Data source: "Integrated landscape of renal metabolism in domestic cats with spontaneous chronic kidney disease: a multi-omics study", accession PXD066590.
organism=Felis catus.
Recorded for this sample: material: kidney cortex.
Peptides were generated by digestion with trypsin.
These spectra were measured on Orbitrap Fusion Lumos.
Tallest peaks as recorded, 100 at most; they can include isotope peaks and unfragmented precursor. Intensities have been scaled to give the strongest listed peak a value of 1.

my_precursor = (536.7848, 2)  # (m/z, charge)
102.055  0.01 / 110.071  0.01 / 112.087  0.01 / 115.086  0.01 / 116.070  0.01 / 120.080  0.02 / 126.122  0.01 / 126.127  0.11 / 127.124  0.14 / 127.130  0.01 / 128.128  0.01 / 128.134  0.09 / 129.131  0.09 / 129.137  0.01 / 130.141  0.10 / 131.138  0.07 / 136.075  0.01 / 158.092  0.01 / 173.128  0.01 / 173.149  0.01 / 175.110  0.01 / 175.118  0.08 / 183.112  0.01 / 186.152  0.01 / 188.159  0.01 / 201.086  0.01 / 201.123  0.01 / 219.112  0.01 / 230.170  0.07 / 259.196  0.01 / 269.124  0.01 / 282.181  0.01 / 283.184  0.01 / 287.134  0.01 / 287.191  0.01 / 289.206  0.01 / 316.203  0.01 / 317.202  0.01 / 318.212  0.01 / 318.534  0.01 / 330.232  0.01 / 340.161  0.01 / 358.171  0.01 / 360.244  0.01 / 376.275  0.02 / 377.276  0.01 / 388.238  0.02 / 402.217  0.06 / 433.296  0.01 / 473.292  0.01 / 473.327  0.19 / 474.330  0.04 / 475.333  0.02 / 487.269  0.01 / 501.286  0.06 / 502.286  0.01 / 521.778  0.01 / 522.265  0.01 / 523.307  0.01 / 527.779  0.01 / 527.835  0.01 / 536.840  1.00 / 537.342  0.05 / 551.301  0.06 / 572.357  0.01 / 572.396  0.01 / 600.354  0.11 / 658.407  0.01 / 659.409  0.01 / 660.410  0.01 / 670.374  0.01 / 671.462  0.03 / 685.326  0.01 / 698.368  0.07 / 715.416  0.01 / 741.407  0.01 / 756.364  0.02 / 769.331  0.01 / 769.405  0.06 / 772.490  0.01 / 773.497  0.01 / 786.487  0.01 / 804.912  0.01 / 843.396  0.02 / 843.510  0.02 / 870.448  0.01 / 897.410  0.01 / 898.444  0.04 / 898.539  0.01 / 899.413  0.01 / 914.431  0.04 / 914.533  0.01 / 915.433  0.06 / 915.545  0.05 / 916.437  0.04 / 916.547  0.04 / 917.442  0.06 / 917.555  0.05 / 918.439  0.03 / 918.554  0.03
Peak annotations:
m/z 102.055: imm(E)
m/z 112.087: imm(R-17)
m/z 120.080: imm(F)
m/z 126.122: reporter ion
m/z 126.127: reporter ion
m/z 127.124: reporter ion
m/z 127.130: reporter ion
m/z 128.128: reporter ion
m/z 128.134: reporter ion
m/z 129.131: reporter ion
m/z 129.137: reporter ion
m/z 130.141: reporter ion
m/z 131.138: reporter ion
m/z 136.075: imm(Y)
m/z 158.092: y1-17
m/z 175.118: y1
m/z 230.170: intact tag
m/z 287.134: y2-17
m/z 289.206: a1
m/z 317.202: b1
m/z 358.171: y3-17
m/z 360.244: a2
m/z 388.238: b2
m/z 522.265: y4
m/z 523.307: a3
m/z 527.779: prec-18(2+)
m/z 551.301: b3
m/z 670.374: a4
m/z 685.326: y5
m/z 698.368: b4
m/z 741.407: a5
m/z 756.364: y6
m/z 769.405: b5
m/z 870.448: a6
m/z 898.444: b6
ID: (+229.16)-SAYFAER (99%)
Formula: C46[13C]4H74N11[15N]O14; Calculated monoisotopic mass: 1071.5552 Da; Share of listed intensity explained: 34%; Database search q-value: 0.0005; Protein's organism: Felis catus; Precursor neutral mass: 1071.555 Da; Order not fixed by the main ion series: none